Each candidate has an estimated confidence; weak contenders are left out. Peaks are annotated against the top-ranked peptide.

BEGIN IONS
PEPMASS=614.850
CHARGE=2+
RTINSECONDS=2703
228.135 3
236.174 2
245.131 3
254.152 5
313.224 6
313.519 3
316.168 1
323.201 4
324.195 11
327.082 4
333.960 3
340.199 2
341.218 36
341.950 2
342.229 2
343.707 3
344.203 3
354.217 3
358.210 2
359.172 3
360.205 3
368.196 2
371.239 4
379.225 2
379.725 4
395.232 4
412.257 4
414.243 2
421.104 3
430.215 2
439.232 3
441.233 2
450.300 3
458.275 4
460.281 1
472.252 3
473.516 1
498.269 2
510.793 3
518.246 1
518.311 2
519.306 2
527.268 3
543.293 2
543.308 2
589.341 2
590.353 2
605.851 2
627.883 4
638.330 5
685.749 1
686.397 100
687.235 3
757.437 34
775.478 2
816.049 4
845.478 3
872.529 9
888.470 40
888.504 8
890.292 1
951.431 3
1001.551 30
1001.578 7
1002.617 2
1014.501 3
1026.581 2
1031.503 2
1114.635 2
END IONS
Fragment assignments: b2 at 228.135 | internal LM at 245.131 | a3 at 313.224 | internal LMA at 316.168 | b3-H2O at 323.201 | b3-NH3 at 324.195 | b3 at 341.218 | y6²⁺ at 343.707 | y3-NH3 at 354.217 | y3 at 371.239 | y7²⁺ at 379.225 | b4 at 472.252 | y4 at 518.311 | b5 at 543.293 | y5 at 589.341 | precursor-H2O²⁺ at 605.851 | y6 at 686.397 | y7 at 757.437 | y8 at 888.470 | y9 at 1001.551 | y10 at 1114.635
Rank 1: NLLMAPAFVPR
Confidence: near certain, 99%
Modifications: none; Theoretical neutral mass: 1227.6798 Da; Matched intensity: 68%; Bonds covered: 8 of 10; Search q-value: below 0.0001; From protein: 6-phosphogluconate dehydrogenase, decarboxylating (gnd, Q579X5); Organism: Brucella abortus; Observed mass: 1227.685 Da; Order taken from the database: V9-R11

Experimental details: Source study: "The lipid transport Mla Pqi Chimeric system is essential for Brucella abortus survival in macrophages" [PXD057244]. The sample under study is from Brucella abortus. The sample: material: cell lysate; extract: Strep-tag affinity pull-down of MpcA (MagStrep XT beads). Protein digestion was performed with trypsin. Mass spectrometer: timsTOF Pro.